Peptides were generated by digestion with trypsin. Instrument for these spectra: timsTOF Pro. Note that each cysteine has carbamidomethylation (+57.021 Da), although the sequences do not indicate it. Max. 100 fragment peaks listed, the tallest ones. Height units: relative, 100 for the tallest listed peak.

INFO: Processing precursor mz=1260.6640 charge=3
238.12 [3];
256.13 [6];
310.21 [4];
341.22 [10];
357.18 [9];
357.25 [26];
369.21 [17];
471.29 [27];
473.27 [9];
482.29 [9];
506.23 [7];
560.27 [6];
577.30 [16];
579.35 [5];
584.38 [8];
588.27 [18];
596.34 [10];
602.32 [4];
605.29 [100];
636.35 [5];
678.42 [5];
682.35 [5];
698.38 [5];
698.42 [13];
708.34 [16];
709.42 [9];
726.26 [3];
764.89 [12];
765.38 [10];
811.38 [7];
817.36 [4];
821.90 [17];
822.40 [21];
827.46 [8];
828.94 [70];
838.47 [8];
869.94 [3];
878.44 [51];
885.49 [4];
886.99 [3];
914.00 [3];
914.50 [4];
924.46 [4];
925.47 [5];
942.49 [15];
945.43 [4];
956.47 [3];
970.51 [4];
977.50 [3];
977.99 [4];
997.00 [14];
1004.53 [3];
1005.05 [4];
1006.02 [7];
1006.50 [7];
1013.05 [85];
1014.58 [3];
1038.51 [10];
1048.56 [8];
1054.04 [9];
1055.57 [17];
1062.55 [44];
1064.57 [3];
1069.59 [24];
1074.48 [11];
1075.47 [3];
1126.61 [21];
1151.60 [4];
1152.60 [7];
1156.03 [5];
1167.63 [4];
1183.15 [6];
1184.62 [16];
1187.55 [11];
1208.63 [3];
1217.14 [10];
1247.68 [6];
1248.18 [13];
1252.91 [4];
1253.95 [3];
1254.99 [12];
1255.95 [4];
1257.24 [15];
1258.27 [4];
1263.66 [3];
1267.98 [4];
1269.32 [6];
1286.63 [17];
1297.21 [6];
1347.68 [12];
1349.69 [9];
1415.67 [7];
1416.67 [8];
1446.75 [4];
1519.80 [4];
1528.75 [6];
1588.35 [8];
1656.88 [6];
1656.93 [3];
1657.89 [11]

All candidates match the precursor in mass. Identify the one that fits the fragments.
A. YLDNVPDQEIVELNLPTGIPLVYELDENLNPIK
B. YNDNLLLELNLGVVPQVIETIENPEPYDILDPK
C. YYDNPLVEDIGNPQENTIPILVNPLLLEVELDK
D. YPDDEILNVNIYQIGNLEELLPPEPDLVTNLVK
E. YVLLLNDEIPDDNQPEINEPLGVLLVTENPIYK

Candidate A: YLDNVPDQEIVELNLPTGIPLVYELDENLNPIK.

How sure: confident
Fragment ions: internal PTG-H2O = 238.12, internal PTG = 256.13, internal PLV = 310.21, internal LNL = 341.22, internal ELN = 357.18, y(3) = 357.25, internal LPTG = 369.21, y(4) = 471.29, internal PLVY = 473.27, b(4) = 506.23, a(5) = 577.30, internal PTGIPL = 579.35, y(5) = 584.38, b(5)-NH3 = 588.27, internal PLVYE = 602.32, b(5) = 605.29, internal PDQEIV = 682.35, y(6) = 698.42, y(7) = 827.46, y(14)^2 = 828.94, y(15)^2 = 885.49, y(16)^2 = 914.00, y(16)^2 13C = 914.50, y(8)-NH3 = 925.47, y(8) = 942.49, b(8) = 945.43, y(18)-NH3^2 = 1004.53, y(18)^2 = 1013.05, y(9) = 1055.57, y(19)^2 = 1069.59, b(9) = 1074.48, y(20)^2 = 1126.61, y(21)^2 = 1183.15, y(10) = 1184.62, b(10) = 1187.55, y(22)^2 = 1247.68, y(22)^2 13C = 1248.18, parent-NH3^3 = 1254.99, b(11) = 1286.63, y(23)^2 = 1297.21, y(11) = 1347.68, b(12) = 1415.67, b(12) 13C = 1416.67, y(12) = 1446.75, b(13) = 1528.75, y(28)^2 = 1588.35, y(14) = 1656.88